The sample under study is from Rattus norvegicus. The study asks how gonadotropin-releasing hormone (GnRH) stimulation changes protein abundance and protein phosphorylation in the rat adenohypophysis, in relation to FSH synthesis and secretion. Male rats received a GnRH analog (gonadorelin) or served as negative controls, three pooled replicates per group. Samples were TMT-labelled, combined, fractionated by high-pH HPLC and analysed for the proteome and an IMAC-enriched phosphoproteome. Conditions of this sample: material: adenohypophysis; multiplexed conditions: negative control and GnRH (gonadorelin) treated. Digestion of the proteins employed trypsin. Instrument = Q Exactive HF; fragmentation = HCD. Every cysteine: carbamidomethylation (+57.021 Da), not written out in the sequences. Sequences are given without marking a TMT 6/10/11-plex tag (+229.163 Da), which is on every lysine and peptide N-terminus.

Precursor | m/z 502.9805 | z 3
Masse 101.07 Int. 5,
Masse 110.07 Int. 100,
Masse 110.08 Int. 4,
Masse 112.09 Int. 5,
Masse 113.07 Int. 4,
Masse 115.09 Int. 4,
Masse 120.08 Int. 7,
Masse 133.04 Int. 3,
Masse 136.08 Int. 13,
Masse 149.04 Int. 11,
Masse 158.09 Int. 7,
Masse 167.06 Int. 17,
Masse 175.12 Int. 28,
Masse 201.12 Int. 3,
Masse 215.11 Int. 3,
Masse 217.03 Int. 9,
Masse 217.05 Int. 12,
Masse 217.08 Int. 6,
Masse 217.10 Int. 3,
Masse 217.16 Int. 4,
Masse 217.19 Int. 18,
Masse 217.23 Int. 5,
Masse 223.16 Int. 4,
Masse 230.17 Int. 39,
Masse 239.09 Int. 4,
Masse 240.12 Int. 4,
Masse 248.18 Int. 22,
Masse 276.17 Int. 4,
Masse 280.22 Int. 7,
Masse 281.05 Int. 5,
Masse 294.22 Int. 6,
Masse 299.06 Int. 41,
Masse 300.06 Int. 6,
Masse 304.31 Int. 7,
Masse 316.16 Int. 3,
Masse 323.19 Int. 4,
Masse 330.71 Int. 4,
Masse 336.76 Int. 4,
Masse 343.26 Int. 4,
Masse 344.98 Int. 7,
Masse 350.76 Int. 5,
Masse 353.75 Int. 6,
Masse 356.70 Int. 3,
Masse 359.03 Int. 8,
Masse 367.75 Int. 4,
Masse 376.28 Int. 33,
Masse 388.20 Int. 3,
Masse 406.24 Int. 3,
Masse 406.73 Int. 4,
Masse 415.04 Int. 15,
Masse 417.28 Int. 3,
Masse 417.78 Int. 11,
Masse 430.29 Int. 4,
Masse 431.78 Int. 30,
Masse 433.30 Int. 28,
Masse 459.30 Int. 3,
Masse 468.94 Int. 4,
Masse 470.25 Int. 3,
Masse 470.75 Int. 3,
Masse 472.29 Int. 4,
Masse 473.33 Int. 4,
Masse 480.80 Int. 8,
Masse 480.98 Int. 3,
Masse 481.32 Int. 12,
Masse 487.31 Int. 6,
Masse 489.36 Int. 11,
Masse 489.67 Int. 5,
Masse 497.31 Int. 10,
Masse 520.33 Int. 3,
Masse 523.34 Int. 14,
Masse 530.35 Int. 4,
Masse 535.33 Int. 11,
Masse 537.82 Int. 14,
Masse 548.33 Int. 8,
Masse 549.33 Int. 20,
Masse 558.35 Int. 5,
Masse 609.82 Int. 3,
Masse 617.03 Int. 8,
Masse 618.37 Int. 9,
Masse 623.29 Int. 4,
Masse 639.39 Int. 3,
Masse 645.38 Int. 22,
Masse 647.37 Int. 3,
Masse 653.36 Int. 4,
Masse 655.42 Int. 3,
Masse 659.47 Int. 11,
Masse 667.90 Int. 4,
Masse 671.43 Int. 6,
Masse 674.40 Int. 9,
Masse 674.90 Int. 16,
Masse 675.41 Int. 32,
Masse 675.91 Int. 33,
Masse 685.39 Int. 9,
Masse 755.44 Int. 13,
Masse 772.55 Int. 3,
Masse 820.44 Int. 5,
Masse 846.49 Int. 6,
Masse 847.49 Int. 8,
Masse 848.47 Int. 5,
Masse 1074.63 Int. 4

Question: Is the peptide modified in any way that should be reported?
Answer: No, there is none to report.

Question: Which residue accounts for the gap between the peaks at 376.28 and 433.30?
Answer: A difference of 57.02 is observed; it matches glycine (G), residue mass 57.02.

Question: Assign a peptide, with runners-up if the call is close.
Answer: KFQPDGK
Assignment confidence: high, 99%

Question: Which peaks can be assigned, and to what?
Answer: immonium Q = 101.07, immonium F = 120.08, tag ion = 230.17, b1++ = 294.22, y4++ = 323.19, b2++ = 367.75, y1 = 376.28, b3++ = 431.78, y2 = 433.30, precursor-NH3+++ = 497.31, b5++ = 537.82, y3 = 548.33, y4 = 645.38

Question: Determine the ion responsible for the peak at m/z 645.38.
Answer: The peak at m/z 645.38 belongs to y4, i.e. the last 4 residues (PDGK), charge 1+.

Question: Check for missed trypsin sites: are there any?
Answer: n = 1; after K1.

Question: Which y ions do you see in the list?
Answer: y1, y2, y3 and y4.

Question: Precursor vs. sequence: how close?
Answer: The theoretical m/z is 502.9798, which gives an error of +1.5 ppm.